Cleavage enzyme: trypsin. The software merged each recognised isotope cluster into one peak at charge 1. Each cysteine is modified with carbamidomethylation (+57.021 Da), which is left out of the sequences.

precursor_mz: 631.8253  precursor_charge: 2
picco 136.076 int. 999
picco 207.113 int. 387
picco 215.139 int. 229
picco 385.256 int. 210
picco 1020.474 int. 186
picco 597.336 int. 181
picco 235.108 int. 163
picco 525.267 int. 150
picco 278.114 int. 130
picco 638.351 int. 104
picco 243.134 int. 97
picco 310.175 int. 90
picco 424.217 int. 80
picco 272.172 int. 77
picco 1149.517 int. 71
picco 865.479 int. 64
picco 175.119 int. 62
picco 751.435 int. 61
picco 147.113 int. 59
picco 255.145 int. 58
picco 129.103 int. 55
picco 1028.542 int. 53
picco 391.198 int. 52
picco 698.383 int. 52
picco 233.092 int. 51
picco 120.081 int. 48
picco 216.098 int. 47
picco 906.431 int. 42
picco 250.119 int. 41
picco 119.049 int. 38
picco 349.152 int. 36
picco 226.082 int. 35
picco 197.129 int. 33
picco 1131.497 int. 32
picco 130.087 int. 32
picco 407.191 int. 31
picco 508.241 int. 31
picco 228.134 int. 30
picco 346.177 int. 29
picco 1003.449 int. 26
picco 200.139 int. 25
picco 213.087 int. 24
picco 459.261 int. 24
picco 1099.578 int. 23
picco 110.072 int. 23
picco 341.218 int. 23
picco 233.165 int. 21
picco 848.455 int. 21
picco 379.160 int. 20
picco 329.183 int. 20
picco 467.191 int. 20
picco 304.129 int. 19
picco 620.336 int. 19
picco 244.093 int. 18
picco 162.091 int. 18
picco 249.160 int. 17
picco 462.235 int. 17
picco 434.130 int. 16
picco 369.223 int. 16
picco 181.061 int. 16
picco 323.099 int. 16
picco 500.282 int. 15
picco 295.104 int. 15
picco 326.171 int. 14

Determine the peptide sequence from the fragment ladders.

The precursor is at m/z 631.8253, its charge is 2+, and its neutral mass is 1261.636 Da.

y ladder from the C-terminus, baseline water + proton = 19.018:
y1 147.113: +128.095 = K
y2 310.175: +163.062 = Y
y3 424.217: +114.042 = N
y4 525.267: +101.050 = T
y5 638.351: +113.084 = L/I
y6 751.435: +113.084 = L/I
y7 865.479: +114.044 = N
y8 1028.542: +163.063 = Y
y9 1099.578: +71.036 = A
Delta mass, final y ion to intact peptide (MH+): 163.07 = Y

Calculated mass 1261.634 Da; matched peptide YAYNLLTNYK. Note that the steps do not separate L from I.

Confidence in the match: high
Identified fragments: y1 +K = 147.113, y2 +Y = 310.175, y3 +N = 424.217, y4 +T = 525.267, y5 +L = 638.351, y6 +L = 751.435, y7 +N = 865.479, y8 +Y = 1028.542, y9 +A = 1099.578, b2 +YA = 235.108, y1-H2O = 129.103, y1-NH3 = 130.087, y3-NH3 = 407.191, y4-NH3 = 508.241, y5-H2O = 620.336, y7-NH3 = 848.455, a2 = 207.113, int(LT-H2O) = 197.129, int(NL-CO) = 200.139, int(LT) = 215.139, int(TN) = 216.098, int(NL) = 228.134, int(YN-CO) = 250.119, int(YN) = 278.114, int(LTN) = 329.183, int(NLL) = 341.218, int(AYN) = 349.152, int(TNY) = 379.160, int(YNL) = 391.198, int(AYNL) = 462.235, Imm-Y = 136.076